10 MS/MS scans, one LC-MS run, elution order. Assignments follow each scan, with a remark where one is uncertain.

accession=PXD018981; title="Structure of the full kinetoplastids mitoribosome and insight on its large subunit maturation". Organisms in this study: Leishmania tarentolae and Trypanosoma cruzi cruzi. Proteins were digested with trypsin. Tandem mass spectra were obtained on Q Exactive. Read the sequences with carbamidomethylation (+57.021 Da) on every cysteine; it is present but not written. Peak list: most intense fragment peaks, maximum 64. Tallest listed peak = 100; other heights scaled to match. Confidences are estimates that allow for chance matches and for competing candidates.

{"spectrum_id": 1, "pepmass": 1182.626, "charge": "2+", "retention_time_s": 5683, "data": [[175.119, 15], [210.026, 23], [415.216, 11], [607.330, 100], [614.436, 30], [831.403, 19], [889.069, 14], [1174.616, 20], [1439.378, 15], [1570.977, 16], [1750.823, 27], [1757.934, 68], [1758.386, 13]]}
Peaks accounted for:
607.330 → b(5)
1757.934 → y(15)
614.436 → y(5)
1750.823 → b(15)
175.119 → y(1)
Peptide call: VRHVDPSTNELCNLDLVKVR [tentative]

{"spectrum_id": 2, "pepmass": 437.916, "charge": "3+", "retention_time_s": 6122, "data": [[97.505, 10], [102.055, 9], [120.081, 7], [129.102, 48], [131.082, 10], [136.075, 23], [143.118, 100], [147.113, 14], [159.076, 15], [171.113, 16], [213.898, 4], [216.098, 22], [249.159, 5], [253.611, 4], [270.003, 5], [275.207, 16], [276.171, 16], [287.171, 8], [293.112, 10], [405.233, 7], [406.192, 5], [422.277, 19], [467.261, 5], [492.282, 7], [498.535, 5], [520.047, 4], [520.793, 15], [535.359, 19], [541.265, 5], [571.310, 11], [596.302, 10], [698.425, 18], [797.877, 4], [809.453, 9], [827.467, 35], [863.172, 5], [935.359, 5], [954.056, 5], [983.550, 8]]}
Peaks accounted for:
143.118 → a(2)
129.102 → y(1)-18
827.467 → y(6)
136.075 → Imm-Y
216.098 → TGG internal
422.277 → y(3)
535.359 → y(4)
698.425 → y(5)
171.113 → b(2)
276.171 → FK internal
275.207 → y(2)
520.793 → y(9)(2+)
159.076 → TG internal
147.113 → y(1)
571.310 → y(10)(2+)
596.302 → b(7)-18
293.112 → EY internal
131.082 → TG-28 internal
102.055 → Imm-E
809.453 → y(6)-18
983.550 → y(8)
405.233 → y(6)-18(2+)
120.081 → Imm-F
492.282 → y(8)(2+)
467.261 → b(6)-18
Peptide call: GLTGGVEYLFKK [firm]
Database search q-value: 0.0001
Order taken from the database: G1-L2, G5-V6

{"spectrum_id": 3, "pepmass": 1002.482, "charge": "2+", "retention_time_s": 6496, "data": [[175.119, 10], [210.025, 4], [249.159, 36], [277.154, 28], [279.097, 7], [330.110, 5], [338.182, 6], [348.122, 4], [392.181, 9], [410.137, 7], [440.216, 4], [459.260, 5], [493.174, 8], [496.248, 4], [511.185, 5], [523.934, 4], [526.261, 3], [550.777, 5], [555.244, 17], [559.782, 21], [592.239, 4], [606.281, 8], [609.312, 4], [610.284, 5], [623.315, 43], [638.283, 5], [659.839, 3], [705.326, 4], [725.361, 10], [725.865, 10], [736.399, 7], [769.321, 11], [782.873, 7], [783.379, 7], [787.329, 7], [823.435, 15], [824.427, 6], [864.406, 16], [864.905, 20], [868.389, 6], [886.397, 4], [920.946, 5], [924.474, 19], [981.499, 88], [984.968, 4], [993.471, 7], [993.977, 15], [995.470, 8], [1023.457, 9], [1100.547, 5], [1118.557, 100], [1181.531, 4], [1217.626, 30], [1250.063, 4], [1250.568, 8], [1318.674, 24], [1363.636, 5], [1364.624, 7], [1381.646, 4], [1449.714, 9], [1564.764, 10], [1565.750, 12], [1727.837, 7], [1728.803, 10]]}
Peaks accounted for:
1118.557 → y(10)
981.499 → y(9)
623.315 → y(5)
249.159 → a(2)
1217.626 → y(11)
277.154 → b(2)
1318.674 → y(12)
559.782 → y(10)(2+)
864.905 → y(15)(2+) 13C
924.474 → y(8)
555.244 → b(4)
864.406 → y(15)(2+)
823.435 → y(7)
993.977 → parent-18(2+) 13C
769.321 → b(6)-18
725.865 → y(13)(2+) 13C
175.119 → y(1)
725.361 → y(13)(2+)
1023.457 → b(8)
1449.714 → y(13)
392.181 → LYD internal
995.470 → a(8)
410.137 → YDM internal
783.379 → y(14)(2+) 13C
993.471 → parent-18(2+)
736.399 → y(6)
782.873 → y(14)(2+)
787.329 → b(6)
279.097 → YD internal
868.389 → b(7)-18
338.182 → y(2)
550.777 → y(10)-18(2+)
920.946 → y(16)(2+)
511.185 → YDMT internal
330.110 → DMT-18 internal
1363.636 → b(12)-18
1100.547 → y(10)-18
1381.646 → b(12)
348.122 → DMT internal
609.312 → y(11)(2+)
1181.531 → b(10)
440.216 → b(3)
886.397 → b(7)
659.839 → y(12)(2+)
526.261 → y(4)
Peptide call: YLYDMTVHGTSLPSTYR [firm]
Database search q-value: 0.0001
Order taken from the database: S14-T15

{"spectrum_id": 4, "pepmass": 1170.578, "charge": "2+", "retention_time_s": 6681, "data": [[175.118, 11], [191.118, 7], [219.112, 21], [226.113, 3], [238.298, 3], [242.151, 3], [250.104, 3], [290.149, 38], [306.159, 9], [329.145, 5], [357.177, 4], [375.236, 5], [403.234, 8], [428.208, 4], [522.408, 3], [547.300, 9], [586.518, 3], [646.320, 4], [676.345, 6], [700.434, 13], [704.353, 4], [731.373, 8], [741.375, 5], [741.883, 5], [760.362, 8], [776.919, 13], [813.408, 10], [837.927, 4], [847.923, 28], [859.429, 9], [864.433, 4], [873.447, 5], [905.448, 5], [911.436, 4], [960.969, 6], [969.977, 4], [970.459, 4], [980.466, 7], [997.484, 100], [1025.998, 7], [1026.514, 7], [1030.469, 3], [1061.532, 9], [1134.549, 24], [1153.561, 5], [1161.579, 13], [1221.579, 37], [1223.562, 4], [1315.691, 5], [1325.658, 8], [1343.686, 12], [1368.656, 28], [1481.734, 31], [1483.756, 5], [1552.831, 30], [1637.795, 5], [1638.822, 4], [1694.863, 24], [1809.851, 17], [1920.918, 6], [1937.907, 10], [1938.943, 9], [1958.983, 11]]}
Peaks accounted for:
997.484 → y(8)
290.149 → b(3)
1221.579 → y(10)
1481.734 → y(12)
847.923 → y(15)(2+)
1368.656 → y(11)
1134.549 → y(9)
1694.863 → y(15)
219.112 → b(2)
1809.851 → y(16)
1161.579 → parent-18(2+)
1343.686 → b(13)
175.118 → y(1)
813.408 → y(6)
1937.907 → y(17)
859.429 → b(9)
547.300 → y(4)
306.159 → y(2)
1061.532 → y(19)(2+)
403.234 → b(4)
760.362 → b(8)
1325.658 → b(13)-18
191.118 → a(2)
980.466 → y(8)-17
1025.998 → y(18)(2+)
1920.918 → y(17)-17
676.345 → y(5)
960.969 → y(17)-17(2+)
1637.795 → y(14)
905.448 → y(16)(2+)
741.883 → y(12)(2+) 13C
741.375 → y(12)(2+)
329.145 → DGGV internal
375.236 → a(4)
646.320 → b(6)
357.177 → LQD internal
242.151 → LQ internal
Peptide call: AFALQDGGVLFSHPSHEQIMR [firm]
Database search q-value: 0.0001
Order taken from the database: A1-F2, P14-S15, Q18-I19

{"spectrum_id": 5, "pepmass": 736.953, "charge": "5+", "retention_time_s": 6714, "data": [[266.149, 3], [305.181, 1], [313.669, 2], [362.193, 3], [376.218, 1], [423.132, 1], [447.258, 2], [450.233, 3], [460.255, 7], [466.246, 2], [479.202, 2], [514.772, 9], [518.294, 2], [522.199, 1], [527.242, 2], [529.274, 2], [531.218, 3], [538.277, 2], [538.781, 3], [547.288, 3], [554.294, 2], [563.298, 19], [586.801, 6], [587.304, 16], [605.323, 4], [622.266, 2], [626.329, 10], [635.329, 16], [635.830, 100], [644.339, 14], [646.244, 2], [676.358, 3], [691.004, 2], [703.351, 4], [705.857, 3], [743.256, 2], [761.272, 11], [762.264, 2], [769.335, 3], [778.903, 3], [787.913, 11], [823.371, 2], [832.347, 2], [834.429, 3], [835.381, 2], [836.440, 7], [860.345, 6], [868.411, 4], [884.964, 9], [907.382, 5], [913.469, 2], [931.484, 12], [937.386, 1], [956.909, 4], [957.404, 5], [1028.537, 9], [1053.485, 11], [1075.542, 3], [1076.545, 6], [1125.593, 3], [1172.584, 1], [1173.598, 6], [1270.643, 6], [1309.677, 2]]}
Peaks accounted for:
563.298 → y(13)(2+)
931.484 → y(11)
787.913 → y(18)(2+)
1053.485 → b(9)
884.964 → y(20)(2+)
514.772 → y(12)(2+)
1028.537 → y(12)
836.440 → y(19)(2+)
460.255 → PPPPA internal
907.382 → b(16)(2+)
957.404 → b(17)(2+) 13C
868.411 → b(7)
605.323 → y(7)
956.909 → b(17)(2+)
450.233 → PPAPS internal
676.358 → y(8)
531.218 → PGFND internal
769.335 → b(6)
1125.593 → y(13)
778.903 → y(18)-18(2+)
266.149 → PPA internal
834.429 → y(10)
547.288 → PPPAPS internal
527.242 → b(9)(2+)
518.294 → y(6)
646.244 → PGFNDD internal
913.469 → y(11)-18
554.294 → y(13)-18(2+)
1309.677 → y(15)
622.266 → b(5)
466.246 → y(11)(2+)
447.258 → y(5)
522.199 → CDFV internal
376.218 → y(4)
305.181 → y(3)
423.132 → CDF internal
Peptide call: FAKCDFVGQPGFNDDDVPPPPAPSPPPSAASAAASAK [firm]
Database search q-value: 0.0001
Order taken from the database: F1-D5, G8-Q9, P10-D16, P20-A22, P23-S24, S28-A29, S35-K37

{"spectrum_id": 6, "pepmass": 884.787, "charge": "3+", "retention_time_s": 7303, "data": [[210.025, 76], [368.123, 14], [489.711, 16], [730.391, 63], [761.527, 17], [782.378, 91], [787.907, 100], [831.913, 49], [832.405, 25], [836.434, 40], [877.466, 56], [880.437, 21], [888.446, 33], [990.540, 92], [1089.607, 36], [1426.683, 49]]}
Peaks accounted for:
990.540 → y(8)
782.378 → b(14)(2+)
730.391 → y(6)
877.466 → y(7)
1426.683 → b(13)
831.913 → b(15)(2+)
1089.607 → y(9)
888.446 → b(16)(2+)
Peptide call: ATENPRLVSAEEEHVLFPVVMER [tentative]

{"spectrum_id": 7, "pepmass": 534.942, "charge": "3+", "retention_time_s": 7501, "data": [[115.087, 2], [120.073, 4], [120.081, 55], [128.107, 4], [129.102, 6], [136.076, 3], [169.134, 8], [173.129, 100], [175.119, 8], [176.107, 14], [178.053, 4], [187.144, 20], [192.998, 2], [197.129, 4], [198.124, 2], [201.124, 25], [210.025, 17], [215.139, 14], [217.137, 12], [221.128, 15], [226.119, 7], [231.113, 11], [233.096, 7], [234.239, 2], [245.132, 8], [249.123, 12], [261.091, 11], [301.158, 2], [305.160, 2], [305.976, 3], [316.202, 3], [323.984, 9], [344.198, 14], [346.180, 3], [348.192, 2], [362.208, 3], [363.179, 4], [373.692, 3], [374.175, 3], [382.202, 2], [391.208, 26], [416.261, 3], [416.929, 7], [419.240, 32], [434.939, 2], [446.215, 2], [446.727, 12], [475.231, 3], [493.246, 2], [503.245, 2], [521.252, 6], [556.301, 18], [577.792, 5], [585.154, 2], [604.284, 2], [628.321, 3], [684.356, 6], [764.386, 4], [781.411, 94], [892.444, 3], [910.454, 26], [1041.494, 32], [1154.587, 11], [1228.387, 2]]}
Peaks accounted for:
173.129 → a(2)
781.411 → y(6)
120.081 → Imm-F
419.240 → y(3)
1041.494 → y(8)
391.208 → y(6)(2+)
910.454 → y(7)
201.124 → b(2)
187.144 → TL-28 internal
556.301 → y(4)
221.128 → FT-28 internal
215.139 → TL internal
344.198 → LFT-18 internal
249.123 → FT internal
217.137 → LM-28 internal
446.727 → y(7)-18(2+)
231.113 → FT-18 internal
261.091 → ME internal
1154.587 → y(9)
245.132 → LM internal
175.119 → y(1)
233.096 → ME-28 internal
226.119 → PQ internal
521.252 → y(8)(2+)
684.356 → y(5)
577.792 → y(9)(2+)
764.386 → y(6)-17
363.179 → PQH internal
197.129 → TL-18 internal
892.444 → y(7)-18
374.175 → LME internal
346.180 → TLM internal
362.208 → LFT internal
628.321 → y(10)(2+)
348.192 → b(3)
305.160 → y(2)-17
198.124 → PQ-28 internal
493.246 → FTLM internal
Peptide call: SLFTLMEPQHPFR [firm]
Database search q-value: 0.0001
Order taken from the database: S1-L2, P11-F12

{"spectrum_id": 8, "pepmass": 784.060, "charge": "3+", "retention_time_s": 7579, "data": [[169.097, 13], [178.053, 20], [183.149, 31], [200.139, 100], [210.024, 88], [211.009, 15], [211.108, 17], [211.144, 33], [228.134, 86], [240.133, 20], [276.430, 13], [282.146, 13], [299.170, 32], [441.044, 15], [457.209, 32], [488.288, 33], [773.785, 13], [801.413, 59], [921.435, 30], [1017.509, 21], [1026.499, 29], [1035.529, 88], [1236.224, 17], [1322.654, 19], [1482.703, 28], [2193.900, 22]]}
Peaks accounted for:
200.139 → a(2)
1035.529 → y(9)
228.134 → b(2)
801.413 → y(7)
488.288 → y(4)
211.144 → PI internal
299.170 → b(3)
457.209 → PIMD internal
183.149 → PI-28 internal
921.435 → y(16)(2+)
1026.499 → y(18)(2+)
1482.703 → y(13)
1017.509 → y(9)-18
1322.654 → y(12)
211.108 → b(2)-17
169.097 → AP internal
282.146 → b(3)-17
Peptide call: NIAPIMDICSTVPHPSEPLMK [good]
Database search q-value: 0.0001
Order taken from the database: N1-I2, P4-I5, M6-I8, S10-V12, P13-H14, P15-E17, P18-K21

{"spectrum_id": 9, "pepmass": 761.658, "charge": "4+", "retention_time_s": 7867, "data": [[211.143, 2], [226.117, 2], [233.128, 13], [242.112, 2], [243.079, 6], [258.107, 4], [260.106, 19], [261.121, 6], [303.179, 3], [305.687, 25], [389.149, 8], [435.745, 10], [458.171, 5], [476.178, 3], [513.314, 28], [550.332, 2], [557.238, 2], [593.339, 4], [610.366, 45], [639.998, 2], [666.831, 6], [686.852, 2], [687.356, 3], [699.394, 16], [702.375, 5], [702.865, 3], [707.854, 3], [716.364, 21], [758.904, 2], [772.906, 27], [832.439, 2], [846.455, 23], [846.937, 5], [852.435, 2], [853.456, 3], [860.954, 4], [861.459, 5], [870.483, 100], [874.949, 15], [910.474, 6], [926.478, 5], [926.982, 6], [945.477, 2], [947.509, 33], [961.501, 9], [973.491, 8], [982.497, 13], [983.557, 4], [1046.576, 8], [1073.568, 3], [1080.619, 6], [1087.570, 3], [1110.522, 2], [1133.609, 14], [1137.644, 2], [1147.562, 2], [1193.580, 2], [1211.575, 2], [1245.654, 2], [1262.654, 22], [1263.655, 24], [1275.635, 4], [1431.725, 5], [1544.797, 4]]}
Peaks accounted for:
870.483 → y(7)
610.366 → y(5)
513.314 → y(4)
772.906 → b(13)(2+)
305.687 → y(5)(2+)
716.364 → b(12)(2+)
874.949 → b(15)(2+)
982.497 → b(18)(2+)
233.128 → PY-28 internal
435.745 → y(7)(2+)
973.491 → b(18)-18(2+)
666.831 → b(11)(2+)
1080.619 → y(9)
261.121 → PY internal
910.474 → b(16)(2+)
1431.725 → b(12)
593.339 → y(5)-17
1544.797 → b(13)
983.557 → y(8)
1275.635 → b(10)
303.179 → y(2)
707.854 → b(12)-17(2+)
853.456 → y(7)-17
1087.570 → b(20)(2+)
1147.562 → b(9)
211.143 → PL internal
242.112 → SGP internal
226.117 → b(2)-17
1137.644 → y(10)
945.477 → b(17)-17(2+)
Peptide call: NKVYDREELQGVLFGASGPLPYPPLQR [firm]
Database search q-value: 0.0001
Order taken from the database: N1-L9, F14-G15, P21-Y22, P24-L25, Q26-R27

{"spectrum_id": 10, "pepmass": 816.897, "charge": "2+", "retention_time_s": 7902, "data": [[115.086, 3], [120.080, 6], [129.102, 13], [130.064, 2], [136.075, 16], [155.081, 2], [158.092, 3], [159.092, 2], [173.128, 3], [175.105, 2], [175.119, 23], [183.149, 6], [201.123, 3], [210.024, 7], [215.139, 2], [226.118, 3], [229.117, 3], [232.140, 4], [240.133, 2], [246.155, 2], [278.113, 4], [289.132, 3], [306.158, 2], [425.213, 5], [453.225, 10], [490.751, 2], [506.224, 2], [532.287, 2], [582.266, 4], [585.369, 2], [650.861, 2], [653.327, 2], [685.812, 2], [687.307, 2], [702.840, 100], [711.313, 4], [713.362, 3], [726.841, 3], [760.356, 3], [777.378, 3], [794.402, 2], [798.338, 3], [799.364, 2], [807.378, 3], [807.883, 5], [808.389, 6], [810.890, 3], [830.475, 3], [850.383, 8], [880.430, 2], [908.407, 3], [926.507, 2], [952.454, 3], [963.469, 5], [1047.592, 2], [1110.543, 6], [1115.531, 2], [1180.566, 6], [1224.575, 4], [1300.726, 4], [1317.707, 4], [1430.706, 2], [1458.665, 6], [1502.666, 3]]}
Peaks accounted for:
702.840 → y(10)(2+)
175.119 → y(1)
136.075 → Imm-Y
453.225 → y(3)
850.383 → y(6)-17
120.080 → Imm-F
1458.665 → b(11)
1110.543 → y(8)-17
1180.566 → b(9)
808.389 → parent-17(2+)
963.469 → y(7)-17
807.883 → parent-18(2+)
278.113 → YN internal
582.266 → y(4)
711.313 → y(5)
1224.575 → y(9)-17
229.117 → b(2)
158.092 → y(1)-17
1502.666 → y(11)-17
289.132 → y(2)-17
201.123 → a(2)
760.356 → y(11)(2+)
490.751 → y(7)(2+)
506.224 → b(4)
306.158 → y(2)
Peptide call: LDYNFIREEFMR [firm]
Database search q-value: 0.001
Order taken from the database: Y3-N4, I6-R7